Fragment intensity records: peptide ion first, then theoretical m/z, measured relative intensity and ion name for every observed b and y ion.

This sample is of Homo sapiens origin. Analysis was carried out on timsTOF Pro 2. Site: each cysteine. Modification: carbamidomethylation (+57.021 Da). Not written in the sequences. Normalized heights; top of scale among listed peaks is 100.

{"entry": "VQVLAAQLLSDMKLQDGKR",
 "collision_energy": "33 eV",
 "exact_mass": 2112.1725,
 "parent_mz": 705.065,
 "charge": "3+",
 "moz": [360.235,440.287,545.787,589.303,603.321,702.387,716.405,766.417,801.935,837.454,893.996,943.530,1177.599,1403.767],
 "ab": [100,17,28,41,33,44,48,26,80,52,57,13,47,12],
 "ann": ["y3","b4","y9^2+","y10^2+","y5","y12^2+","y6","y13^2+","y14^2+","y15^2+","y16^2+","y17^2+","y10","y12"]}

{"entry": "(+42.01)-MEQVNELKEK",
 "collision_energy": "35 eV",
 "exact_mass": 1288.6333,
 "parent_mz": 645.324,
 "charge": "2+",
 "moz": [404.250,517.334,530.228,644.271,760.420,859.488,987.547,1014.492,1116.589],
 "ab": [100,41,11,37,18,32,26,48,11],
 "ann": ["y3","y4","b4","b5","y6","y7","y8","b8","y9"]}

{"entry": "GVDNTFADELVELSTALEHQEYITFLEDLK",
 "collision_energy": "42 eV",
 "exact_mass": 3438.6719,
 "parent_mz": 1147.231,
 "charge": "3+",
 "moz": [487.215,634.283,820.347,1403.705,1477.240,1584.785],
 "ab": [48,93,78,57,100,78],
 "ann": ["b5","b6","b8","y24^2+","y25^2+","y27^2+"]}

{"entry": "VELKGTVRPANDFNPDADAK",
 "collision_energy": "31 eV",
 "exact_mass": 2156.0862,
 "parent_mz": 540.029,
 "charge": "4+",
 "moz": [229.118,333.177,404.214,439.206,490.798,519.241,526.317,527.319,583.338,616.294,628.366,640.852,727.435,730.337,771.407,883.536,1280.696],
 "ab": [87,60,84,34,45,34,51,33,44,100,41,67,9,37,7,21,16],
 "ann": ["b2","y3","y4","y8^2+","b9^2+","y5","b10^2+","b5","b11^2+","y6","b6","b12^2+","b7","y7","b14^2+","b8","b12"]}

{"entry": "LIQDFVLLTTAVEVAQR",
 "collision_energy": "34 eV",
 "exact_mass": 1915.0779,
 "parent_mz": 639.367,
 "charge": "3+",
 "moz": [374.215,473.283,602.326,617.329,716.398,873.479],
 "ab": [99,54,100,58,17,39],
 "ann": ["y3","y4","y5","b5","b6","y8"]}

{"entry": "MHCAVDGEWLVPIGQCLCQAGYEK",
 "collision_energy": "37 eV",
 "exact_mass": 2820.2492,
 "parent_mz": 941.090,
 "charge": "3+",
 "moz": [276.155,439.219,543.710,567.277,599.243,600.252,649.786,695.336,698.313,714.270,762.353,847.395,855.367,900.334,968.451,1086.413,1128.481,1161.548,1163.515,1197.067,1199.497,1298.566,1338.079,1508.703,1523.698],
 "ab": [26,12,29,67,49,51,47,50,27,67,51,52,45,43,12,14,74,100,14,67,60,59,49,12,99],
 "ann": ["y2","y3","b9^2+","y5","b5","b10^2+","b11^2+","y6","b12^2+","b6","y13^2+","b15^2+","y7","b8","y8","b9","y9","y20^2+","b20^2+","y21^2+","b10","b11","b23^2+","b13","y13"]}

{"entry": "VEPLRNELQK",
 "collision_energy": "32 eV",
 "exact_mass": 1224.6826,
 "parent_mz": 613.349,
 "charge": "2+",
 "moz": [388.255,595.356,787.442,838.442,951.526,997.579,1079.584,1126.621],
 "ab": [36,68,11,54,80,100,22,23],
 "ann": ["y3","b5","y6","b7","b8","y8","b9","y9"]}

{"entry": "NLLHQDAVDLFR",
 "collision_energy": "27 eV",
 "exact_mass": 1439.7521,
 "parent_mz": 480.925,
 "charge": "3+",
 "moz": [322.187,435.271,550.298,550.778,560.293,607.320,649.367,720.404,721.363,792.400,835.431,891.468,963.489,1100.548],
 "ab": [72,67,100,63,34,40,10,9,43,10,31,21,10,9],
 "ann": ["y2","y3","y4","y9^2+","b10^2+","y10^2+","y5","y6","b6","b7","y7","b8","y8","y9"]}

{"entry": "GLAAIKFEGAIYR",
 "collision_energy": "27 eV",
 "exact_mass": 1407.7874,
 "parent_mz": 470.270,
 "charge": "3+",
 "moz": [338.182,451.266,492.269,522.303,579.325,619.848,708.367,855.436,983.531],
 "ab": [48,72,48,53,77,100,23,67,28],
 "ann": ["y2","y3","y8^2+","y4","y5","y11^2+","y6","y7","y8"]}

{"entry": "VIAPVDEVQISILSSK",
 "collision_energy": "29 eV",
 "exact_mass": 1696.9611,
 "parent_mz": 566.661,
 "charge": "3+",
 "moz": [234.145,321.177,381.250,434.261,480.318,547.345,595.345,634.377,707.893,724.388,743.412,747.461,823.456,875.520,951.515,974.588,1064.599,1218.658,1317.726],
 "ab": [15,31,32,47,8,46,7,100,32,34,37,16,50,28,39,49,49,9,8],
 "ann": ["y2","y3","b4","y4","b5","y5","b6","y6","y13^2+","b7","y14^2+","y7","b8","y8","b9","y9","b10","y11","y12"]}

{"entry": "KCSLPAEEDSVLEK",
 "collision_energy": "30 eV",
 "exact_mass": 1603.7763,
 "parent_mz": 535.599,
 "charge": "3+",
 "moz": [276.155,289.133,389.239,488.308,489.249,575.340,657.339,690.367,819.409],
 "ab": [71,32,100,74,74,35,56,99,81],
 "ann": ["y2","b2","y3","y4","b4","y5","b6","y6","y7"]}